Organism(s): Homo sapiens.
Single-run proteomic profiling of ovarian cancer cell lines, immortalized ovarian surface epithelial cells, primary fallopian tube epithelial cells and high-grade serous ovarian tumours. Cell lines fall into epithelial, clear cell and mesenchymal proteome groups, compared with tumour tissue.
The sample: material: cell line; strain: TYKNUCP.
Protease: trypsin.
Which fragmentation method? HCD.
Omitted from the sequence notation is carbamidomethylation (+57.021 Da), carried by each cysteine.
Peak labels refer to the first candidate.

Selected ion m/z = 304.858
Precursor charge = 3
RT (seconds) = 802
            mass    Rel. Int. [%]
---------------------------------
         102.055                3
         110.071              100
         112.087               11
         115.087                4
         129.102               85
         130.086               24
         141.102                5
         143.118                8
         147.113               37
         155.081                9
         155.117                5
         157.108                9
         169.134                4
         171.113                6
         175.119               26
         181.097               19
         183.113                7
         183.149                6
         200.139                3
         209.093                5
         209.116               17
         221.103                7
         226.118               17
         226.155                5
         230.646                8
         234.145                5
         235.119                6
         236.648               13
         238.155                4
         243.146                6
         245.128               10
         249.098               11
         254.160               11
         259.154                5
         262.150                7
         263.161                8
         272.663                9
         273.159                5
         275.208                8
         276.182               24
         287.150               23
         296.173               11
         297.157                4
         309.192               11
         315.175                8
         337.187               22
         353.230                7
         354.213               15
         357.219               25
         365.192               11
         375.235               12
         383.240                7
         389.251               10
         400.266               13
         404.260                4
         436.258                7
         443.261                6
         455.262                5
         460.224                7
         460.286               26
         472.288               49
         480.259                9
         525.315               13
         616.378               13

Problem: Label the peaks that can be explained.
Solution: 129.102 (y1-H2O+); 130.086 (y1-NH3+); 147.113 (y1+); 183.113 (b2-NH3+); 200.139 (b2+); 226.118 (int. APG); 230.646 (y4++); 275.208 (y2+); 337.187 (b4-NH3+); 354.213 (b4+); 357.219 (y7++); 389.251 (y3+); 436.258 (b5-NH3+); 443.261 (y4-NH3+); 460.286 (y4+); 616.378 (y6+)

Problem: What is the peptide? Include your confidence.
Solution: KAPGVANKK
Assignment confidence: secure, 99%
Close rivals: none

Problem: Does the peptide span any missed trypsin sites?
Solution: 2 skipped, after K1 and K8.